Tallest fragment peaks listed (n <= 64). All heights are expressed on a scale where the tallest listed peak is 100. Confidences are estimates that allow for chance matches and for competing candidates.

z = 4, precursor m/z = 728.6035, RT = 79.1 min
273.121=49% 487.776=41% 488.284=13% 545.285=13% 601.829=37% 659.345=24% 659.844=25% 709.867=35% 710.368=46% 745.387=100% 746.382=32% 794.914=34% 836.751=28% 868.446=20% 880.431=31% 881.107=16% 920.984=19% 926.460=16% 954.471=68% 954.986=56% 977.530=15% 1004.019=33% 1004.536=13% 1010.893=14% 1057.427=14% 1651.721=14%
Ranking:
  TGNMGSNDKVGDFVATDLDTGRPSTTVR (strong, 90%)
Theoretical neutral mass: 2910.3778 Da | Mass error: +2.4 ppm | Matched intensity: 72% | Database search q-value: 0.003 | Organism: Homo sapiens | Observed mass: 2910.385 Da | Residues whose order the peaks leave open: T1-N3, G5-K9, G11-D12, T20-R28
Matched peaks: 487.78 y9++; 545.29 y10++; 601.83 y11++; 659.35 y12++; 709.87 y13++; 745.39 y14++; 794.91 y15++; 868.45 y16++; 954.47 y18++; 1004.02 y19++; 836.75 y24+++; 880.43 y25+++; 273.12 b3; 659.84 y12++ M+1; 710.37 y13++ M+1

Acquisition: Material from Homo sapiens was analysed. Digestion was done with trypsin. Spectra from Orbitrap Exploris 480, fragmentation method HCD.